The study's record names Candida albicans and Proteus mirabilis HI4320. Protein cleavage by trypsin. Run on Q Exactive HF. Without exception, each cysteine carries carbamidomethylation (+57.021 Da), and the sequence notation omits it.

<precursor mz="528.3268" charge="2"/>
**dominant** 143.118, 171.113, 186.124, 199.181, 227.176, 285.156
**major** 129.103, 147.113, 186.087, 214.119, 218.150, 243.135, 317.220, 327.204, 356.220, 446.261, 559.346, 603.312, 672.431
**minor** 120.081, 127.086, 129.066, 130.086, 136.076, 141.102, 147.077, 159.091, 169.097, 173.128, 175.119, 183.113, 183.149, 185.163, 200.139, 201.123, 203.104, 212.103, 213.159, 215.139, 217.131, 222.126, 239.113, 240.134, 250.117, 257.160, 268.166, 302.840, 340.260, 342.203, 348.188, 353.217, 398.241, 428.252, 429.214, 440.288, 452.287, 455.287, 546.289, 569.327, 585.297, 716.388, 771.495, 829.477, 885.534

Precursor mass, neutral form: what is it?
Computed: 1054.639 Da. Method: (m/z − 1.00728) × 2.

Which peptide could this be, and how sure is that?
* VANVIIEVAK - 0.99

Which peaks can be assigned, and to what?
143.118 a2 | 285.156 b3 | 171.113 b2 | 672.431 y6 | 559.346 y5 | 356.220 internal IIE | 317.220 y3 | 129.103 y1-H2O | 446.261 y4 | 147.113 y1 | 218.150 y2 | 327.204 internal NVI | 130.086 y1-NH3 | 342.203 internal IEV | 398.241 internal ANVI | 455.287 internal VIIE | 201.123 y2-NH3 | 440.288 internal NVII | 771.495 y7 | 885.534 y8 | 200.139 y2-H2O | 428.252 y4-H2O | 257.160 a3